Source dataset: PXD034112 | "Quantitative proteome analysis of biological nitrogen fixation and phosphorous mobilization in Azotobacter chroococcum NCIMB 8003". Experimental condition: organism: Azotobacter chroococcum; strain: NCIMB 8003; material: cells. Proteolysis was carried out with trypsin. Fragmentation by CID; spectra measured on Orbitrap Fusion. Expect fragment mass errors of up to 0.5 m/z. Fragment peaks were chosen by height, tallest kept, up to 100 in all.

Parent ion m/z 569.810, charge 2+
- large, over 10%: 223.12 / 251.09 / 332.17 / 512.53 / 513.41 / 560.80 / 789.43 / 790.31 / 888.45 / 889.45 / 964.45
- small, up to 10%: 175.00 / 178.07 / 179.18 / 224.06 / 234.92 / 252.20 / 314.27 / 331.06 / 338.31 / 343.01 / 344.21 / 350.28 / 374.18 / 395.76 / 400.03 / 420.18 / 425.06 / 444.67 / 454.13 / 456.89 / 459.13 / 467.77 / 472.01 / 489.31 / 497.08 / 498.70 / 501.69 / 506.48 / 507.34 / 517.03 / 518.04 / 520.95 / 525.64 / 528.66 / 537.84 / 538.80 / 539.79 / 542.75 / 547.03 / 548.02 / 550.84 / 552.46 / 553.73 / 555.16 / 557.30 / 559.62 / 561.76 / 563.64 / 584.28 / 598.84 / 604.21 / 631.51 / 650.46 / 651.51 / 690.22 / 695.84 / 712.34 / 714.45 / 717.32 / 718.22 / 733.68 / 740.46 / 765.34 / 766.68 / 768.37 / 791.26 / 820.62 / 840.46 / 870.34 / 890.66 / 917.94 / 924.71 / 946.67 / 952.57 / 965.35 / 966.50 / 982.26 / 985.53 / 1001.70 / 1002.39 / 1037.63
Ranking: {"HIVGQDDAKR": "99%"}
Elemental formula: C47H79N17O16; Monoisotopic mass: 1137.5891 Da; Bond coverage: 6 of 9; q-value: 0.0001; Stretches of unproven order: G4-D6, A8-K9
Annotation:
175.00  y1
223.12  a2
251.09  b2
332.17  b3-H2O
350.28  b3
374.18  y3
489.31  y4
560.80  precursor-H2O²⁺
650.46  b6
789.43  y7
790.31  y7+i
888.45  y8
889.45  y8+i
964.45  b9
965.35  b9+i
1001.70  y9